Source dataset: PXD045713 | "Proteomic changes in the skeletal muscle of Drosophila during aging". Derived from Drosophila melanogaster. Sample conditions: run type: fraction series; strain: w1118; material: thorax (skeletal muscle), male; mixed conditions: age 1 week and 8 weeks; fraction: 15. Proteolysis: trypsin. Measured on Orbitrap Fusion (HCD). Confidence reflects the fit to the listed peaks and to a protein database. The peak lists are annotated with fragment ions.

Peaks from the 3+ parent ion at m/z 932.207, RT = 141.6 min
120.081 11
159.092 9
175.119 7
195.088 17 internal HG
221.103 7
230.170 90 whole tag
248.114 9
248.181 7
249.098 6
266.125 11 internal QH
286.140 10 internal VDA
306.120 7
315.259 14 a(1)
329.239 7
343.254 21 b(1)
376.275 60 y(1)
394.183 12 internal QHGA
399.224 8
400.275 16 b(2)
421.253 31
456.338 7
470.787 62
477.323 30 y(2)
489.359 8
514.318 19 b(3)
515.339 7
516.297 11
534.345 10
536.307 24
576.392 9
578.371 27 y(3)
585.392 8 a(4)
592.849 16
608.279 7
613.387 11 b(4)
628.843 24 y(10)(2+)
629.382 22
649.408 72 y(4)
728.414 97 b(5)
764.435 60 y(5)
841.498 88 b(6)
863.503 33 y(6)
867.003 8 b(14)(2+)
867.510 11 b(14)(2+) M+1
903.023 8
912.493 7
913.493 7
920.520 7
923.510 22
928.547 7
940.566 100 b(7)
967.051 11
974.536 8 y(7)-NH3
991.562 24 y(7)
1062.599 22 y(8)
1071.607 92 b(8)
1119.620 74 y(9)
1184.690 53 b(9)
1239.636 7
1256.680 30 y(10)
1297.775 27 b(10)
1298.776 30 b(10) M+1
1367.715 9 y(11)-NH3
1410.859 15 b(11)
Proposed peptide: [TMT6plex]-LGNVDIVMLLLQHGAQVDATTK[TMT6plex]
Probability: 90%
Chemical formula: C118[13C]8H214N30[15N]2O36S | Intensity explained: 77% | Backbone bonds with an ion: 21 of 21 | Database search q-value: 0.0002